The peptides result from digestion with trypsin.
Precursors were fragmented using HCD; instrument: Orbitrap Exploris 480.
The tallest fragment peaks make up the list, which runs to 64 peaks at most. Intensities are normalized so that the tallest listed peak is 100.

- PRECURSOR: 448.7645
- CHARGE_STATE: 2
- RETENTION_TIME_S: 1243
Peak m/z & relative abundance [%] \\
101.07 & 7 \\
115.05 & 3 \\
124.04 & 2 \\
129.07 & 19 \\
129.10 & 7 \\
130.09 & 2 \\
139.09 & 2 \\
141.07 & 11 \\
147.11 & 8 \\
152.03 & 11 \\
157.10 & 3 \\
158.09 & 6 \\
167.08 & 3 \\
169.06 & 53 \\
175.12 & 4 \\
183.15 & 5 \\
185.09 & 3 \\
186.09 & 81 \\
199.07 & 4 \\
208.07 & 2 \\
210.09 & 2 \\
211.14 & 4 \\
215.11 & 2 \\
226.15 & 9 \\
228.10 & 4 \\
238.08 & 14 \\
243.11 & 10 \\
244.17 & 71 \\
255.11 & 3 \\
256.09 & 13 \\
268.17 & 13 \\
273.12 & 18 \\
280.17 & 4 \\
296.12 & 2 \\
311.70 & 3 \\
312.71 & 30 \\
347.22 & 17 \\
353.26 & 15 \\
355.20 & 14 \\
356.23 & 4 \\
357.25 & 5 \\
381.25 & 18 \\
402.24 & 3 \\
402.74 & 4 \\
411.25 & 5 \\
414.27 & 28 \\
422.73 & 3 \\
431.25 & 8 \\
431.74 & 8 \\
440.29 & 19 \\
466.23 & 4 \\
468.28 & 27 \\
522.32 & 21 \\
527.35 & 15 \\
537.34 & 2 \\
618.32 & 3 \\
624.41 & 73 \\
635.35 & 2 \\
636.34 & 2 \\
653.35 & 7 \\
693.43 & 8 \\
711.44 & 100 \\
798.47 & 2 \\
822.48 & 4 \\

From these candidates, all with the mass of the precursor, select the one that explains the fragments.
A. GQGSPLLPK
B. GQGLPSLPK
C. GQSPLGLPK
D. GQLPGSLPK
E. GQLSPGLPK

C: GQSPLGLPK. In terms of matched b and y ions, the counts are 8 for A, 8 for B, 10 for C, 7 for D and 8 for E.

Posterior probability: 0.99
What each peak is:
  147.11 y1
  244.17 y2
  357.25 y3
  414.27 y4
  527.35 y5
  624.41 y6
  312.71 y6(2+)
  711.44 y7
  186.09 b2
  273.12 b3
  129.10 y1-18
  130.09 y1-17
  226.15 y2-18
  693.43 y7-18
  347.22 y7-18(2+)
  822.48 y8-17
  411.25 y8-18(2+)
  169.06 b2-17
  255.11 b3-18
  256.09 b3-17
  466.23 b5-17
  635.35 b7-18
  636.34 b7-17
  158.09 a2
  157.10 SP-28 internal
  167.08 SP-18 internal
  183.15 PL-28 internal
  185.09 SP internal
  211.14 PL internal
  268.17 PLG internal
  355.20 SPLG internal
  381.25 PLGL internal
  101.07 immonium Q